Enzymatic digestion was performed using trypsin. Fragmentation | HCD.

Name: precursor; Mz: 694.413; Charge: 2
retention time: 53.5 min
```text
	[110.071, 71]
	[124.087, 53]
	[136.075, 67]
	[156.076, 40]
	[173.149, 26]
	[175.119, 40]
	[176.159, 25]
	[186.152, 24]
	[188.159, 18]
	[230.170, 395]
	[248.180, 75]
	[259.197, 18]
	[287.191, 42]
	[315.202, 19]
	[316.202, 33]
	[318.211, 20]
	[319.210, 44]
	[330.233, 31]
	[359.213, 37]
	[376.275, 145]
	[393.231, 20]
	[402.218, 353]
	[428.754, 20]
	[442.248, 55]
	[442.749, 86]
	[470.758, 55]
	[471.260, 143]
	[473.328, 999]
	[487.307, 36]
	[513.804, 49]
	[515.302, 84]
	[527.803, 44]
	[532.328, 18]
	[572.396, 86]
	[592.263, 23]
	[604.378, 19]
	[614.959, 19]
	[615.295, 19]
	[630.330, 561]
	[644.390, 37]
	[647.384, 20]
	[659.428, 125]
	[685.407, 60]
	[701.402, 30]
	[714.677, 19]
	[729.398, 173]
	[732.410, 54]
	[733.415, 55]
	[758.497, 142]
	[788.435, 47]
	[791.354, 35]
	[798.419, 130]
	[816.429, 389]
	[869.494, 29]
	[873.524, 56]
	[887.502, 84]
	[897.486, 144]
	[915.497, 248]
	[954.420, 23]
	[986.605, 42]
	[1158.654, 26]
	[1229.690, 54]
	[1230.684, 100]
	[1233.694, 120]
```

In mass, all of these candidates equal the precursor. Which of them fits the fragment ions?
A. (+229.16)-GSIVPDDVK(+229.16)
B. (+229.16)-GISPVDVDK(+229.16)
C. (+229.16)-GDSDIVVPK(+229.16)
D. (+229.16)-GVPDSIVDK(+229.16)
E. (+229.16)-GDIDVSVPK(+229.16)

Choice E, (+229.16)-GDIDVSVPK(+229.16).

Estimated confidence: 99%
Assigned peaks: tag ion = 230.17; a_1 = 259.20; b_1 = 287.19; y_1 = 376.28; b_2 = 402.22; y_6-17(2+) = 428.75; y_2 = 473.33; a_3 = 487.31; b_3 = 515.30; y_3 = 572.40; b_4 = 630.33; y_4 = 659.43; parent-18(2+) = 685.41; a_5 = 701.40; b_5 = 729.40; y_5 = 758.50; a_6 = 788.44; b_6-18 = 798.42; b_6 = 816.43; y_6 = 873.52; a_7 = 887.50; b_7-18 = 897.49; b_7 = 915.50; y_7 = 986.61